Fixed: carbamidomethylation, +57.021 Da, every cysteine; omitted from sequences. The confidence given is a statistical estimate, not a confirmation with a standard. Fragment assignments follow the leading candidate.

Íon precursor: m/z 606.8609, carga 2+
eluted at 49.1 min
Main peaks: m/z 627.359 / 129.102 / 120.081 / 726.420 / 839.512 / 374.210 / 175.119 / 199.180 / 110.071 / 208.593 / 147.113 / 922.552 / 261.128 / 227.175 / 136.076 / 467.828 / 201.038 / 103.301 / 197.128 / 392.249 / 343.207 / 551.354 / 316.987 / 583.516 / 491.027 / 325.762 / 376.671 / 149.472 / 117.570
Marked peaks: 175.119 is y1, 343.207 is y3, 627.359 is y6, 726.420 is y7, 839.512 is y8, 227.175 is b2, 374.210 is b3, 199.180 is a2, 261.128 is internal-LM(+15.99)
Interpretation: ILM(+15.99)LVGVQPAR
Match probability: 0.99
Runners-up: n/a
PTMs: oxidation on M3; Calculated mass: 1211.7060 Da; Backbone bonds with an ion: 6 of 10; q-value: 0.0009; Protein match: Na(+)/dicarboxylate cotransporter 3 (SLC13A3, Q8WWT9); Protein positions: 116-126; Protein's organism: Homo sapiens; Precursor neutral mass: 1211.707 Da; Residues whose order the peaks leave open: G6-Q8, P9-A10

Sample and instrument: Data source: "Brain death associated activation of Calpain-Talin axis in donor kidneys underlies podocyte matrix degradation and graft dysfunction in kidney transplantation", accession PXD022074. Sample source (organism): Homo sapiens. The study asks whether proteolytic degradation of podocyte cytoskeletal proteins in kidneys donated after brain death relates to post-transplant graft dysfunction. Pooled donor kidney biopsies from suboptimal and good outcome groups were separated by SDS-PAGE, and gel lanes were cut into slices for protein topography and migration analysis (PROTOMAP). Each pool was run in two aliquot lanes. Digestion protease: trypsin. Instrument | Q Exactive HF.